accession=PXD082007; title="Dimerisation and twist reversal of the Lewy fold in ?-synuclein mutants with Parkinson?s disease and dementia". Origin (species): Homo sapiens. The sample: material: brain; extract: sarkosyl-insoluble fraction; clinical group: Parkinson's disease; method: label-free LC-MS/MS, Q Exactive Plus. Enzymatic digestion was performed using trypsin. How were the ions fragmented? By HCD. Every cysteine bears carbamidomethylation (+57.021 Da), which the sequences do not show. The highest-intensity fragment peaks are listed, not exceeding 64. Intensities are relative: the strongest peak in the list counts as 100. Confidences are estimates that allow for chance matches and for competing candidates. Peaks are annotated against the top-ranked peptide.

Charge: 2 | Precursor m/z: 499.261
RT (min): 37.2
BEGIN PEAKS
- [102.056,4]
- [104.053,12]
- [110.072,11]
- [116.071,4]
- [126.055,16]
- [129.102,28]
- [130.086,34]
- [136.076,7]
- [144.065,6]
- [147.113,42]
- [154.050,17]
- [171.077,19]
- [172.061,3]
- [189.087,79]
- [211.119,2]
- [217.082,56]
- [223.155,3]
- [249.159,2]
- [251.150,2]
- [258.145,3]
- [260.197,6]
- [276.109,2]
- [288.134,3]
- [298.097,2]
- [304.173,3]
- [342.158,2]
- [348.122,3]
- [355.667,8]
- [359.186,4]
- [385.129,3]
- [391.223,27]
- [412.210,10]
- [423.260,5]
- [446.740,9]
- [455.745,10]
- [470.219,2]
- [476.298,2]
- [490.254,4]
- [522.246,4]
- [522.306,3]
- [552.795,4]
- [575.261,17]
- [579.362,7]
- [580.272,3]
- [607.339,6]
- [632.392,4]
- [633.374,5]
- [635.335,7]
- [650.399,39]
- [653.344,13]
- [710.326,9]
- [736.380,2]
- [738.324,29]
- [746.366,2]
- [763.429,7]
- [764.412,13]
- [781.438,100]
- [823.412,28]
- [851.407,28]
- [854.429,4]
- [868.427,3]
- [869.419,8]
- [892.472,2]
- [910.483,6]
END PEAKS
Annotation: 147.113 is y1 +K, 260.197 is y2 +L, 423.260 is y3 +Y, 579.362 is y4 +R, 650.399 is y5 +A, 781.438 is y6 +M, 391.223 is y6++, 910.483 is y7 +E, 455.745 is y7++, 217.082 is b2 +SE, 348.122 is b3 +M, 575.261 is b5 +AR, 288.134 is b5++, 738.324 is b6 +Y, 851.407 is b7 +L, 129.102 is y1-H2O, 130.086 is y1-NH3, 633.374 is y5-NH3, 764.412 is y6-NH3, 892.472 is y7-H2O, 446.740 is y7-H2O++, 189.087 is a2, 710.326 is a6, 823.412 is a7, 490.254 is precursor-H2O++, 359.186 is internal-MAR, 522.246 is internal-MARY, 102.056 is imm(E), 104.053 is imm(M), 136.076 is imm(Y)
Match: SEMARYLK (prob. 99%)
Molecular formula: C43H72N12O13S
Monoisotopic mass: 996.5063 Da
Intensity explained: 76%
Cleavages seen: 7 of 7
Protein: Neurofilament light polypeptide (NEFL, P07196)
Location: 363-370
Neutral mass: 996.507 Da